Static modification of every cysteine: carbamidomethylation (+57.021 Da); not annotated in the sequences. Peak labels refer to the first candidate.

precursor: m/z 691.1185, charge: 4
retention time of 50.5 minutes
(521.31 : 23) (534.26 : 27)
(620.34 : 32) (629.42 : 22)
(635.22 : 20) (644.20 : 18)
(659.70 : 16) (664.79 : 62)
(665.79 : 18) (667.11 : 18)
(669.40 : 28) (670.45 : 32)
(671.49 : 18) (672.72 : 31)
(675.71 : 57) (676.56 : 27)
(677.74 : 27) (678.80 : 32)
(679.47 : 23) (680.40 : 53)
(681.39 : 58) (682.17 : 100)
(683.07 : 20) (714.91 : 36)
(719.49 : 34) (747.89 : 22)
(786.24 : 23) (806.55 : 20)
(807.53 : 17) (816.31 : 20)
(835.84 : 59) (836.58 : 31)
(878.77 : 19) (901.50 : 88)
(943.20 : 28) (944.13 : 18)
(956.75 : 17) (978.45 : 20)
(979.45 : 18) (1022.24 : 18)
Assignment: none found
Measured neutral mass: 2760.445 Da

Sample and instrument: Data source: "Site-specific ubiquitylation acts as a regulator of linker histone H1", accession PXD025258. The study makes linker histone H1.2 carrying ubiquitin at defined lysines (K17, K64, K206) by click chemistry. It maps the ubiquitin-dependent interactome in HEK 293T lysate by affinity purification-MS and checks the products by intact-mass and peptide MS. The one deposited run is an intact-mass measurement on a micrOTOF II. Experimental condition: method: intact protein mass, micrOTOF II ESI-TOF. Proteins were subjected to digestion with trypsin. Note that fragmentation was by CID. Expect fragment mass errors of up to 0.5 m/z.